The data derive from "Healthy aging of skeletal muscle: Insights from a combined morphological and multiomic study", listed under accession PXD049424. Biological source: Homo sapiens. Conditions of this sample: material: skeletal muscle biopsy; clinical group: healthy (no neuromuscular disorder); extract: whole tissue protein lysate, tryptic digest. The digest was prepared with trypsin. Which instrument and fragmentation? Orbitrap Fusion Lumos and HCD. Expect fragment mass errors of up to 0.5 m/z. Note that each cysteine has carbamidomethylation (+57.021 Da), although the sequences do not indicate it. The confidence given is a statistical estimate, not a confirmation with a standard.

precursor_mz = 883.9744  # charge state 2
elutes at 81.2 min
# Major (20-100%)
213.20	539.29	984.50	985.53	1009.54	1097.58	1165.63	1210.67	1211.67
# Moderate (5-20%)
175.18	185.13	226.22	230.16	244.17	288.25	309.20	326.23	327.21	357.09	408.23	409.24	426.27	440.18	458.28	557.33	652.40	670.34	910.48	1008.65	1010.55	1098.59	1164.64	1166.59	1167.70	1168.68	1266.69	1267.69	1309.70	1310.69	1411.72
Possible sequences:
#1 MPQTVILPGPAPWGFR (90%)
Mods: none
Precursor mass error: +0.3 ppm
Matched intensity: 55%
Bond coverage: 6 of 15
From protein: PDZ and LIM domain protein 3 (PDLIM3, Q53GG5)
Residues: 1-16
Organism: Homo sapiens
Order not shown by the fragments: M1-Q3, P8-F15
Annotation:
  175.18 y1
  357.09 b3
  440.18 b4-H2O
  458.28 b4
  539.29 b5-H2O
  557.33 b5
  652.40 b6-H2O
  670.34 b6
  984.50 y9
  985.53 y9 isotope
  1097.58 y10
  1098.59 y10 isotope
  1210.67 y11
  1211.67 y11 isotope
  1309.70 y12
  1310.69 y12 isotope